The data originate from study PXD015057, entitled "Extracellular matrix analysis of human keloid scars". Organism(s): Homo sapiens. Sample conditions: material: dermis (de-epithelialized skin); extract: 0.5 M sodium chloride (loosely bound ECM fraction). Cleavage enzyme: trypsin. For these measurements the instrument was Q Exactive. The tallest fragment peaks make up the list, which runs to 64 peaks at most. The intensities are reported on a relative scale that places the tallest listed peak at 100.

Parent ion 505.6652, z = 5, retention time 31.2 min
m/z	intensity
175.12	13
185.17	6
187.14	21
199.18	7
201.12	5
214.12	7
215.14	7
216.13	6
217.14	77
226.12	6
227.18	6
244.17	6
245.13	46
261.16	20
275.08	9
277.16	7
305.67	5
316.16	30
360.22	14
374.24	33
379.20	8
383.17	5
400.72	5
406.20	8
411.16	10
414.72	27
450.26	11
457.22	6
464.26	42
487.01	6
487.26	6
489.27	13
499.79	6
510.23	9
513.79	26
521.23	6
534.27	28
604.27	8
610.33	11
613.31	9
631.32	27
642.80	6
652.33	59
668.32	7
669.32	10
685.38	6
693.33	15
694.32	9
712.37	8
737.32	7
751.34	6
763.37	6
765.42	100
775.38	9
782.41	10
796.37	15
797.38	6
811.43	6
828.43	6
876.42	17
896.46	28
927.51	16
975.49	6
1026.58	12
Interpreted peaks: 216.13 = b2, 275.08 = internal C[Carbamidomethyl]GG, 305.67 = b6^2, 316.16 = y6^2, 374.24 = y4, 379.20 = b7^2, 411.16 = internal TDGH, 414.72 = b8^2, 464.26 = b9^2, 513.79 = b10^2, 534.27 = y5, 610.33 = b6, 631.32 = y6, 642.80 = y13^2, 693.33 = y14^2, 775.38 = y8, 828.43 = b8, 876.42 = y9, 927.51 = b9, 975.49 = y10, 1026.58 = b10
Peptide: SKGTVHFAVVITDGHVTGSPC[Carbamidomethyl]GGIK
Match confidence: 99%
Modifications: carbamidomethylation on C21 | Chemical formula: C110H178N32O34S | Monoisotopic mass: 2523.2904 Da | Share of listed intensity explained: 36% | Backbone bonds with an ion: 14 of 24 | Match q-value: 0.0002 | Species: Homo sapiens | Measured neutral mass: 2523.290 Da